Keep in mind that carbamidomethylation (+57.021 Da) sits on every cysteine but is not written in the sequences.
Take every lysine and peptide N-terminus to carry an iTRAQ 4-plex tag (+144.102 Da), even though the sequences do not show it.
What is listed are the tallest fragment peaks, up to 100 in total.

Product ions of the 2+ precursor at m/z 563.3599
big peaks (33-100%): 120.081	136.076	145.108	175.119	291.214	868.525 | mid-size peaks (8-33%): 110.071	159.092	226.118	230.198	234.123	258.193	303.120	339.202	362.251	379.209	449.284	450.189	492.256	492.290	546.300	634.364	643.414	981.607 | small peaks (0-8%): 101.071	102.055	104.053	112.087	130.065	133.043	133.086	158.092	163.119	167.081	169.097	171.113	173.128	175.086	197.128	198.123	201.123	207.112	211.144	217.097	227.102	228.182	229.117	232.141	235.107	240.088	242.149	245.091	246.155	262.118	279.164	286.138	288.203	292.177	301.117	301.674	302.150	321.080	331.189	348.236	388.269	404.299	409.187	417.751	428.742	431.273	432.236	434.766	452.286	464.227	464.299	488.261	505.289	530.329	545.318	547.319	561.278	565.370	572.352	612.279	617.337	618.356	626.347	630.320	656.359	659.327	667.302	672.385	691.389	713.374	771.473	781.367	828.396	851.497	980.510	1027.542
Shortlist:
1) IPQLLLER - 0.65
Observed mass: 1124.705 Da
Interpreted peaks: 175.119 y1; 530.329 y4; 643.414 y5; 771.473 y6; 868.525 y7; 434.766 y7^2+; 258.193 b1; 158.092 y1-NH3; 851.497 y7-NH3; 230.198 a1; 339.202 int(PQL); 452.286 int(PQLL); 565.370 int(PQLLL); 101.071 immonium Q; 102.055 immonium E; 112.087 immonium R-NH3; 145.108 whole tag

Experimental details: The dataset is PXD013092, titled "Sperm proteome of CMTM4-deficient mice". organism=Mus musculus. Experimental condition: material: sperm; itraq mix: Cmtm4 knockout and wild type. The digestion used trypsin. Instrument of acquisition: Q Exactive.